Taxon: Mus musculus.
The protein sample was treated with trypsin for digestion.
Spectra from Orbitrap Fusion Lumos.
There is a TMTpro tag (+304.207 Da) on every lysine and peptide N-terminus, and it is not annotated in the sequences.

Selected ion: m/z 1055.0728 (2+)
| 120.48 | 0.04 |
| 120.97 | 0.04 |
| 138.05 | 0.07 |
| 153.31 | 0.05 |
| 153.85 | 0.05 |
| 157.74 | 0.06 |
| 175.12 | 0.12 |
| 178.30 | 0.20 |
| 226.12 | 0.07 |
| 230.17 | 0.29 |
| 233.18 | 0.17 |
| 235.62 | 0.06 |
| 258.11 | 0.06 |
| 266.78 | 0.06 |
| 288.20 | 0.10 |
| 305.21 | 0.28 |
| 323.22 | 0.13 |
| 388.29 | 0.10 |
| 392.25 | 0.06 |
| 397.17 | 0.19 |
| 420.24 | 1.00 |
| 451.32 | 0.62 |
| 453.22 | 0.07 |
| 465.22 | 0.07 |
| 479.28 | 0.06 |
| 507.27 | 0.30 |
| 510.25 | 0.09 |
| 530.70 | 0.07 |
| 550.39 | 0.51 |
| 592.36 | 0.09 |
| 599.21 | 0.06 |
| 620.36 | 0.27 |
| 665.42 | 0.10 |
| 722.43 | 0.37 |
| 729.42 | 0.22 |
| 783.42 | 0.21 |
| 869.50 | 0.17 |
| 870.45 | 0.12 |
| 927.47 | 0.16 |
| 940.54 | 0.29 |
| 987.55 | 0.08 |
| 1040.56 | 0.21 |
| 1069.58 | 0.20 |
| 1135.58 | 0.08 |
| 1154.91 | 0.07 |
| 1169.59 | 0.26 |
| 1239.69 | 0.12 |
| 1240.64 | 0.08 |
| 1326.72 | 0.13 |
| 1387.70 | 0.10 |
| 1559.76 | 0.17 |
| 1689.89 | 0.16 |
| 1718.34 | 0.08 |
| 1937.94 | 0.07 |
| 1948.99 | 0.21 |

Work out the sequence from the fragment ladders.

With m/z 1055.0728 and charge 2+, the precursor has a neutral mass of 2108.131 Da.

y series (read from the C-terminus; start 19.018, water plus a proton):
y1 451.32: +432.30 = K(+304.21)
y2 550.39: +99.07 = V
y3 665.42: +115.03 = D
y4 722.43: +57.01 = G
y5 869.50: +147.07 = F
y6 940.54: +71.04 = A
y7 1069.58: +129.04 = E
y9 1239.69: +170.11 = possibly A + V, or G + L/I
y10 1326.72: +87.03 = S
y(n) 1689.89: +363.17 = residues left unassigned
Subtract the last y ion from the whole peptide (MH+): 419.25 = maybe D, after taking off the terminal +304.21

b series read N-terminus first; origin at a proton (1.007):
b1 420.24: +419.23 = maybe D, after taking off the terminal +304.21
b2 507.27: +87.03 = S
b3 620.36: +113.09 = L/I
b4 783.42: +163.06 = Y
b5 870.45: +87.03 = S
b6 927.47: +57.02 = G
b7 1040.56: +113.09 = L/I
b8 1169.59: +129.03 = E
b9 1240.64: +71.05 = A
b10 1387.70: +147.06 = F
b12 1559.76: +172.06 = possibly D + G
Whole peptide (MH+, less water) minus the last b ion: 531.37 = possibly K(+304.21) + V

Sequence with mass gaps: [419.23 Da]SLYSGLEAFGDVK. Each L may be isoleucine.

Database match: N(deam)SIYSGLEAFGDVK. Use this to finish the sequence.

419.23: (tmtpro)-N(deam), 419.234 by calculation
Its calculated mass is 2108.129 Da, and the precursor gives 2108.131.

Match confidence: 99%
Annotation: 420.24 b1 | 451.32 y1 | 550.39 y2 | 722.43 y4 | 507.27 b2 | 940.54 y6 | 305.21 whole tag | 620.36 b3 | 1169.59 b8 | 783.42 b4 | 1040.56 b7 | 1069.58 y7 | 1559.76 b12 | 869.50 y5 | 927.47 b6 | 1689.89 y13 | 1326.72 y10 | 1239.69 y9 | 870.45 b5 | 1387.70 b10 | 665.42 y3 | 592.36 a3 | 1240.64 b9 | 479.28 a2 | 392.25 a1